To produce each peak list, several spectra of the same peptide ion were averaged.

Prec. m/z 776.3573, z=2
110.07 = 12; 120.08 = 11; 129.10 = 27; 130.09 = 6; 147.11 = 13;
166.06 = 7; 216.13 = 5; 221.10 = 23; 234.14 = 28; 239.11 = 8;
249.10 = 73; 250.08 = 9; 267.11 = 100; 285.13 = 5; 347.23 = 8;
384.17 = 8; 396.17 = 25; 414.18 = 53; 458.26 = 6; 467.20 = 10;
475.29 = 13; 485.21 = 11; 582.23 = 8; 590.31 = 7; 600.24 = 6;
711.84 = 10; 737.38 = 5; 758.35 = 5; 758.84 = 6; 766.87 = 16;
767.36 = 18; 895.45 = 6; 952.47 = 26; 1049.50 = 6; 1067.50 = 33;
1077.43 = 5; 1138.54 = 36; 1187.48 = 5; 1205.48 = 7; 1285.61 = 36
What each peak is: {"imm H": 110.07, "imm F": 120.08, "y1-H2O": 129.10, "y1-NH3": 130.09, "y1": 147.11, "y2-H2O": 216.13, "y2": 234.14, "a2": 239.11, "b2-H2O": 249.10, "b2": 267.11, "internal-HF": 285.13, "y3": 347.23, "b3-H2O": 396.17, "b3": 414.18, "y4-NH3": 458.26, "b4-H2O": 467.20, "y4": 475.29, "b4": 485.21, "b5-H2O": 582.23, "y5": 590.31, "b5": 600.24, "y13++": 711.84, "y6": 737.38, "precursor-H2O++": 767.36, "y8": 895.45, "y9": 952.47, "y10": 1067.50, "b10": 1077.43, "y11": 1138.54, "b11-H2O": 1187.48, "b11": 1205.48, "y12": 1285.61}
Sequence: EHFAN(+0.98)GGTFDQISK
Match confidence: almost certain
Alternatives: none in contention
PTMs: deamidation on N5
Formula: C68H98N18O24
Cleavages seen: 12 of 13
Organism: Escherichia coli

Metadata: The origin of the sample is Escherichia coli. Acquired with HCD fragmentation.